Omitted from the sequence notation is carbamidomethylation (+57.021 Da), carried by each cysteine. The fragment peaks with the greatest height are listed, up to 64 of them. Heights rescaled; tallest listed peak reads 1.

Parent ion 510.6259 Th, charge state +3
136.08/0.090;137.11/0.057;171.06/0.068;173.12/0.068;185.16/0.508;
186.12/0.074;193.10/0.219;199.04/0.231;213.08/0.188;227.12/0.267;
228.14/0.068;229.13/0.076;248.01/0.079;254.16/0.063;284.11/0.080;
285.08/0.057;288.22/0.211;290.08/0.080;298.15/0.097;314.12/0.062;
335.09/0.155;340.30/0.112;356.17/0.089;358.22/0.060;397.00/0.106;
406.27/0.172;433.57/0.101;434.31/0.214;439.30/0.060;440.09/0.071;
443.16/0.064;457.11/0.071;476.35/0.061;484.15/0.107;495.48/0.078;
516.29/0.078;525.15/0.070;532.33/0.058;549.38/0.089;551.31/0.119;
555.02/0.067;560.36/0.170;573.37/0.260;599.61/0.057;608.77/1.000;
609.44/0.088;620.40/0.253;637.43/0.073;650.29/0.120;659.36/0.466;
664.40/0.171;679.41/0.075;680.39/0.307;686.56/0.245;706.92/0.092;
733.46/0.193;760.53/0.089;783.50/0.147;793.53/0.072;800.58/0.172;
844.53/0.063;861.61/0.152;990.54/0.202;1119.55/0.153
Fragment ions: 185.16 y1 +R[Label:13C(6)15N(4)]; 298.15 y2 +L; 434.31 y3 +K[Label:13C(6)15N(2)]; 549.38 y4 +D; 620.40 y5 +A; 733.46 y6 +L; 861.61 y7 +Q; 288.22 y7^3; 990.54 y8 +E; 1119.55 y9 +E; 560.36 y9^2; 608.77 y10^2 +P; 406.27 y10^3; 659.36 y11^2 +T; 213.08 b2 +VL; 314.12 b3 +T; 335.09 b6^2 +PEE; 532.33 y4-NH3; 358.22 y6-H2O^2; 844.53 y7-NH3; 551.31 y9-H2O^2; 706.92 y12-H2O^2; 664.40 b12-H2O^2
Best hit: VLTPEEQLADK[Label:13C(6)15N(2)]LR[Label:13C(6)15N(4)] - very strong
Modified residues: a heavy SILAC label on K11 and a heavy SILAC label on R13 | Molecular formula: C54[13C]12H114N12[15N]6O22 | Calculated monoisotopic mass: 1528.8580 Da | Precursor mass error: -1.4 ppm | Share of listed intensity explained: 52% | Residues the ladder does not order: V1-L2

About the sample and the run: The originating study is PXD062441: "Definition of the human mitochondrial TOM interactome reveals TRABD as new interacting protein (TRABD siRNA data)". Derived from Homo sapiens. Experimental condition: strain: HEK293 Flp-In T-REx; material: whole cell lysate; medium: SILAC DMEM high glucose with 10% dialyzed FBS; time: 72 h after siRNA transfection; silac mix: TRABD siRNA versus non-targeting siRNA. Protein cleavage by trypsin. Instrument and fragmentation method: Orbitrap Ascend, HCD. Low-resolution MS/MS; allow 0.5 m/z on fragment masses.